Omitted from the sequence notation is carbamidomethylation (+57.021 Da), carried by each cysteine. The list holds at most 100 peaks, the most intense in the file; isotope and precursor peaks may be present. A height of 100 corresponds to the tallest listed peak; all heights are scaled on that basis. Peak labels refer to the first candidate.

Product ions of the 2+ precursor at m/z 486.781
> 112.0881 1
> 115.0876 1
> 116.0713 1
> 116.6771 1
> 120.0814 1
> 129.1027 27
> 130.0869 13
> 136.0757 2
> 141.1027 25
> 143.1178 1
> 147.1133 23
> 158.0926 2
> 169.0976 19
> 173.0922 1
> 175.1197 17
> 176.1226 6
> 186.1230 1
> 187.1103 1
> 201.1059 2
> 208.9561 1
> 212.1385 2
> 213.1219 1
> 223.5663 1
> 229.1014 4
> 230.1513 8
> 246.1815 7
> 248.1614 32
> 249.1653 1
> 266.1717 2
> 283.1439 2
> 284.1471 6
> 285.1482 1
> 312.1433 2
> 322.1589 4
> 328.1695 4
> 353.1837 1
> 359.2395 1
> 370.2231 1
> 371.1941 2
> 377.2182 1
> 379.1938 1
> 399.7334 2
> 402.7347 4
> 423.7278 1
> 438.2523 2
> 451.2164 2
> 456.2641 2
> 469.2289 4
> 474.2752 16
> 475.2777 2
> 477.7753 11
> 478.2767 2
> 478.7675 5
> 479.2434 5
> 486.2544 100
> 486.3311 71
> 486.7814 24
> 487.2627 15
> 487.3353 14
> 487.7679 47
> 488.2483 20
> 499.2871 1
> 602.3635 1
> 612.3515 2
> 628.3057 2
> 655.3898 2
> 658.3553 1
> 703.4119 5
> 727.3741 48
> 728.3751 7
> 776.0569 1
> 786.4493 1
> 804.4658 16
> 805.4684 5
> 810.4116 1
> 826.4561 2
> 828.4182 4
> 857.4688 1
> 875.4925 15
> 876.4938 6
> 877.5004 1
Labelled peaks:
147.11	y1
246.18	y2
377.22	y3
474.28	y4
602.36	y5
703.41	y6
804.47	y7
402.73	y7++
875.49	y8
438.25	y8++
169.10	b2
371.19	b4
499.29	b5
727.37	b7
826.46	b8
129.10	y1-H2O
130.09	y1-NH3
456.26	y4-H2O
786.45	y7-H2O
353.18	b4-H2O
141.10	a2
477.78	precursor-H2O++
486.78	precursor++
173.09	AT internal
201.11	PM-CO internal
212.14	TK-H2O internal
229.10	PM internal
230.15	TK internal
328.17	PMV internal
475.28	y4 13C
478.28	precursor-H2O++ 13C
728.38	b7 13C
805.47	y7 13C
876.49	y8 13C
877.50	y8 13C2
Possible sequences:
- PATTKPMVK: 0.99
PTMs: none | Theoretical neutral mass: 971.5474 Da | Backbone bonds with an ion: 8 of 8 | Protein: Collagen alpha-3(VI) chain (COL6A3, P12111) | Location: 2982-2990 | Organism: Homo sapiens | Precursor neutral mass: 971.547 Da | Residues whose order the peaks leave open: none

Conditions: Organism: Homo sapiens. Experimental condition: material: cells; extract: HLA class I bound peptides (immunoprecipitation); fraction: SCX fraction 2. The technique used to fragment the peptides was HCD.